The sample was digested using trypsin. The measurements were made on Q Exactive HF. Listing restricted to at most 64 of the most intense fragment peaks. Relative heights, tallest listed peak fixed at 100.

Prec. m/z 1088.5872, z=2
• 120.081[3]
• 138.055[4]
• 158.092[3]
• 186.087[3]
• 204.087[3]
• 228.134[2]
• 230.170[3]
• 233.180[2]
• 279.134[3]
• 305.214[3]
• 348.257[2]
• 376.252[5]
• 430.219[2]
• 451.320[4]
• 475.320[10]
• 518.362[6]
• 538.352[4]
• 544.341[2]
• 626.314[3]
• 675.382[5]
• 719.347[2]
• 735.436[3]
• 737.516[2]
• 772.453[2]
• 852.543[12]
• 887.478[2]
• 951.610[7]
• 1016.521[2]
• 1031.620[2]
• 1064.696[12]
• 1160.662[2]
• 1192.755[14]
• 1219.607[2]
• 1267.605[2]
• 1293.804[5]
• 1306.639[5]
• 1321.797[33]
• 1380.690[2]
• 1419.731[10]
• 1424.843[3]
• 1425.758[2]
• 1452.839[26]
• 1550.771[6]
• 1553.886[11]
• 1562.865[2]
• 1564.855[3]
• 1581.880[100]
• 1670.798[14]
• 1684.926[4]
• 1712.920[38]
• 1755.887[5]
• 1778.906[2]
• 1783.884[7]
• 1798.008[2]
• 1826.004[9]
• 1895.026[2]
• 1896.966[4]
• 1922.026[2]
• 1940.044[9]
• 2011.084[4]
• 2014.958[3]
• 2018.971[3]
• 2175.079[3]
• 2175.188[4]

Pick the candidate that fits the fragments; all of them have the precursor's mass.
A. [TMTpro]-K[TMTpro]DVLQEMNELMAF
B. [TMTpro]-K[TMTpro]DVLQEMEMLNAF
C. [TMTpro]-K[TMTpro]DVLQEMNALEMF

Which one? B, [TMTpro]-K[TMTpro]DVLQEMEMLNAF. Matched ions (b and y): 9 for A, 12 for B and 8 for C.

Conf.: secure, 99%
Peaks accounted for: 737.516 is b1; 852.543 is b2; 951.610 is b3; 1064.696 is b4; 1192.755 is b5; 1321.797 is b6; 1452.839 is b7; 1581.880 is b8; 1712.920 is b9; 1826.004 is b10; 1940.044 is b11; 2011.084 is b12; 1564.855 is b8-NH3; 1922.026 is b11-H2O; 1293.804 is a6; 1424.843 is a7; 1553.886 is a8; 1684.926 is a9; 1798.008 is a10; 158.092 is NA-CO internal; 186.087 is NA internal; 228.134 is LN internal; 120.081 is F immonium; 305.214 is cleaved tag